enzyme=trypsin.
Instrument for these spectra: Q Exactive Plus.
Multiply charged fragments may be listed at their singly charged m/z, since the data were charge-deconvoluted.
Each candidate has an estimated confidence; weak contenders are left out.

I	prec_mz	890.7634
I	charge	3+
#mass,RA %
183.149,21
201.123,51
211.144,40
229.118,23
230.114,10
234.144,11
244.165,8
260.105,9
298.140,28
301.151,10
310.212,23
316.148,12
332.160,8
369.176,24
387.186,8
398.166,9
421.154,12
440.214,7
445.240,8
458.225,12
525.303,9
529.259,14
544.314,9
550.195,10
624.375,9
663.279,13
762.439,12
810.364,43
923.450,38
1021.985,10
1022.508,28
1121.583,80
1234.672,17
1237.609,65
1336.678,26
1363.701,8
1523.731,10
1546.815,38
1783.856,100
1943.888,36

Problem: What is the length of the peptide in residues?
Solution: 24 residues.

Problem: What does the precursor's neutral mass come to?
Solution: With 1.00728 as the proton mass, (m/z − 1.00728) × 3 = 2669.268 Da.

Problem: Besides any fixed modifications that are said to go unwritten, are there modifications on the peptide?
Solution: Yes, it carries carbamidomethylation on C9 and carbamidomethylation on C12.

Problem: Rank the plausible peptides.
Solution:
1. DLSAAAVVC[Carbamidomethyl]PYC[Carbamidomethyl]ELPFDSKEALSK, probability 99%

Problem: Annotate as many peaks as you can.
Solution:
1783.856  y15
1121.583  y10
201.123  a2
211.144  internal LP
1943.888  y16
298.140  b3-H2O
369.176  b4-H2O
229.118  b2
183.149  internal LP-CO
1234.672  y11
529.259  b6
663.279  internal PYC[Carbamidomethyl]EL
458.225  b5
316.148  b3
421.154  internal C[Carbamidomethyl]PY
762.439  y7
234.144  y2
230.114  internal SAA
1021.985  y17++
1523.731  y13
301.151  internal SAAA
550.195  internal PYC[Carbamidomethyl]E
260.105  internal VC[Carbamidomethyl]
1363.701  y12
387.186  b4
440.214  b5-H2O

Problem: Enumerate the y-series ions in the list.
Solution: y2, y7, y10, y11, y12, y13, y15, y16 and y17.